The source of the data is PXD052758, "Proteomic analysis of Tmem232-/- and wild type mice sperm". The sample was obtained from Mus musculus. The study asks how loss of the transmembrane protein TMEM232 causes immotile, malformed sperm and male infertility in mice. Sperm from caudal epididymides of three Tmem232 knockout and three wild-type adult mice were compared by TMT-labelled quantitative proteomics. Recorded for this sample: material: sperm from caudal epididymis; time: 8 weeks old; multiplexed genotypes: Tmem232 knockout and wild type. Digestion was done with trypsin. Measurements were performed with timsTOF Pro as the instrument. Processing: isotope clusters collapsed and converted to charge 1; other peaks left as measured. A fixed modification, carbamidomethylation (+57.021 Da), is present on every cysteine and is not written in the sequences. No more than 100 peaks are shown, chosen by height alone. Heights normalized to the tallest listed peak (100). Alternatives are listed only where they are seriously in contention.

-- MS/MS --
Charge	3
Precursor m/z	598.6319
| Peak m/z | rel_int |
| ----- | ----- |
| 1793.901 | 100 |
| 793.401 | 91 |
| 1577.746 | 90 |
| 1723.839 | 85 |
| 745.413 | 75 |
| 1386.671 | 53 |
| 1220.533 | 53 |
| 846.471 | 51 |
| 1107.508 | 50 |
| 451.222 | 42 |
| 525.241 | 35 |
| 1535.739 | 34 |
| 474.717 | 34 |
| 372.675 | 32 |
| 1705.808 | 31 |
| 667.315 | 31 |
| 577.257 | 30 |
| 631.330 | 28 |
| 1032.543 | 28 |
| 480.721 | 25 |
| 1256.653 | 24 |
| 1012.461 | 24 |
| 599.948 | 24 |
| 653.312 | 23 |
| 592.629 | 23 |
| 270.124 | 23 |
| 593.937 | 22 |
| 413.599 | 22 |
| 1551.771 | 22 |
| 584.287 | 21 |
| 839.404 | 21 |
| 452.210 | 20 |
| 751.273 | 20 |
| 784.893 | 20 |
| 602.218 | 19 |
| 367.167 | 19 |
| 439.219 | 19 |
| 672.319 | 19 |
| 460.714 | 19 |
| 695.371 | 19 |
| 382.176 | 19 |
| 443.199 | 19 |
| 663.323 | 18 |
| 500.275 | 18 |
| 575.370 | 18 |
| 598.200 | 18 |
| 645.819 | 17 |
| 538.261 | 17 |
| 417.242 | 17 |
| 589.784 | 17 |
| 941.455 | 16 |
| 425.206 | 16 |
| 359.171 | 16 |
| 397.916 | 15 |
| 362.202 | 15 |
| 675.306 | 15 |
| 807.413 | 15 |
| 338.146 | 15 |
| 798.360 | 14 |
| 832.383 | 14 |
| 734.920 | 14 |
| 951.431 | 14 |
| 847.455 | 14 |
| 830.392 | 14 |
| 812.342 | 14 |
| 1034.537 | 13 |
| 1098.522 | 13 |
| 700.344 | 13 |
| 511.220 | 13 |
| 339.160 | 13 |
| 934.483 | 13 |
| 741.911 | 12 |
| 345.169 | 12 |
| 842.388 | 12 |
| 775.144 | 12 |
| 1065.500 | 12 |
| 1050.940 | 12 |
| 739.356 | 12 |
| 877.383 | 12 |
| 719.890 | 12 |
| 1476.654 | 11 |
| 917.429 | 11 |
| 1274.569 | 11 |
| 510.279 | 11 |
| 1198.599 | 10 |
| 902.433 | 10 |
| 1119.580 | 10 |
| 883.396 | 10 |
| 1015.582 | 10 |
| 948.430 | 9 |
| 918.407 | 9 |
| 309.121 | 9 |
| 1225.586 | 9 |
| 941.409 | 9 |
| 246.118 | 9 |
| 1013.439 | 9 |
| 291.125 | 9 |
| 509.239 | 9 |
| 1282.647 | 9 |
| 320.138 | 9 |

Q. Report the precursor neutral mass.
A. Applying (m/z − 1.00728) × 3 yields 1792.874 Da.

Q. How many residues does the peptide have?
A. The peptide is 16 residues long.

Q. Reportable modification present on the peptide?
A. No modifications to list.

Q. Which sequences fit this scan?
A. AHEISHSWTGNLVTNK (confidence 0.99)

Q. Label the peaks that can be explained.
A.
ion	m/z
y14++	793.401
y7	745.413
b11	1220.533
y8	846.471
b4	451.222
b9++	525.241
b8++	474.717
b7-H2O++	372.675
y15-NH3	1705.808
b12++	667.315
y9	1032.543
y11	1256.653
prec-H2O+++	592.629
y14-NH3++	784.893
y12-H2O++	663.323
b5	538.261
y3	362.202
b3	338.146
y10	1119.580
b8	948.430
b3-H2O	320.138

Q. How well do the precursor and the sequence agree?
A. Theory gives m/z 598.6358; the error is then -6.6 ppm.

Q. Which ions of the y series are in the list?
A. y3, y7, y8, y9, y10, y11 and y14.

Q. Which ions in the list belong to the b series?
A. b3, b4, b5, b8, b9, b11 and b12.

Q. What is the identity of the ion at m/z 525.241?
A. The peak at m/z 525.241 is the ion b9++, which here means the first 9 residues (AHEISHSWT), charge 2+.